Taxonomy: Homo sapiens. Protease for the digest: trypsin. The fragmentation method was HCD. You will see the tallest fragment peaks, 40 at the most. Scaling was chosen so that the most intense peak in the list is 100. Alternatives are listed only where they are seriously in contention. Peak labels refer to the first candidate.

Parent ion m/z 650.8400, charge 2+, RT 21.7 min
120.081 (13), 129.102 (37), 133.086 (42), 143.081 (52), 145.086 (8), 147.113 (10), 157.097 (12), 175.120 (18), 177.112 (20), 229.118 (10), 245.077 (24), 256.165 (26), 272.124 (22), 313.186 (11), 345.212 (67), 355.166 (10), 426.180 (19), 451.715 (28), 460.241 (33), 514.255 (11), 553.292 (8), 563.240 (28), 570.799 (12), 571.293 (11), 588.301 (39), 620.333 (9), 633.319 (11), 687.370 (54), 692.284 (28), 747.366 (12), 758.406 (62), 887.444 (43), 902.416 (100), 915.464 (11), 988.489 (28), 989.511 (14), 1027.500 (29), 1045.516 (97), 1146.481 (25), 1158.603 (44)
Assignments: {"y1 +K": 147.113, "y3 +PT": 345.212, "y4 +D": 460.241, "y5 +Q": 588.301, "y6 +V": 687.370, "y7 +A": 758.406, "y8 +E": 887.444, "y9 +T": 988.489, "y10 +G": 1045.516, "y11 +L": 1158.603, "b1 +(+43.01)-V": 143.081, "b2 +L": 256.165, "b3 +G": 313.186, "y1-H2O": 129.102, "y10-H2O": 1027.500, "y10-H2O^2": 514.255, "y11-H2O^2": 570.799, "y11-NH3^2": 571.293}
Match: (+43.01)-VLGTEAVQDPTK
Probability: 99%
Modifications: carbamylation on the N-terminus; Elemental formula: C55H93N15O21; Precursor mass error: -1.2 ppm; Backbone bonds with an ion: 10 of 11; Measured neutral mass: 1299.665 Da; Stretches of unproven order: P10-T11